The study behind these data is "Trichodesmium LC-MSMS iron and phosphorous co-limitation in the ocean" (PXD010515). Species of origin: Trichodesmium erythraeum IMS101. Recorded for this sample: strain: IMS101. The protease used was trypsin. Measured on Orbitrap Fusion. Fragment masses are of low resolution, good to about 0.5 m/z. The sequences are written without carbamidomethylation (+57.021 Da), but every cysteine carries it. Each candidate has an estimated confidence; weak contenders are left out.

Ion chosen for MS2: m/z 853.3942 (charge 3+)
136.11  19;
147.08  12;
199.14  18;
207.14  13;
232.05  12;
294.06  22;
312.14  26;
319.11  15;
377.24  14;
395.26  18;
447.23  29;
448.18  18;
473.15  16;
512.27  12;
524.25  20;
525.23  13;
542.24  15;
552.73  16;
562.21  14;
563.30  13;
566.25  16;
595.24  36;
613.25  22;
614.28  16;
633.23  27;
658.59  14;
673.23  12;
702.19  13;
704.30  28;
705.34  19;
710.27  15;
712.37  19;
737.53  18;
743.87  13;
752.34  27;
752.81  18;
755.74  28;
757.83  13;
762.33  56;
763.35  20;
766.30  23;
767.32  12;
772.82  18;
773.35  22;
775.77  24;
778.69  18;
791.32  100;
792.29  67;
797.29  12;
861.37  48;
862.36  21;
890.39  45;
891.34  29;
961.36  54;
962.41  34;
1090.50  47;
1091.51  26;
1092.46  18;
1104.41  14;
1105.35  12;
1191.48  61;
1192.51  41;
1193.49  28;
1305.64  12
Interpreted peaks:
147.08 → y1
319.11 → y3
762.33 → y7
861.37 → y8
791.32 → y15^2
961.36 → y18^2
743.87 → y21^3
524.25 → b5
766.30 → b7
312.14 → b3-H2O
890.39 → b17-H2O^2 or b17-NH3^2
1104.41 → b11-H2O or y10-NH3
763.35 → y7 13C
767.32 → b7 13C
862.36 → y8 13C
Proposed peptide: SNQGHIEPDGSLSDM(ox)LVSQEVGDK
Estimated probability: 0.90
PTMs: oxidation on M15
Molecular formula: C104H168N30O43S
Calculated mass: 2557.1602 Da
Bonds covered: 9 of 23
Residues the ladder does not order: S1-Q3, G4-H5, P8-D9, G10-L16, S18-V21, G22-D23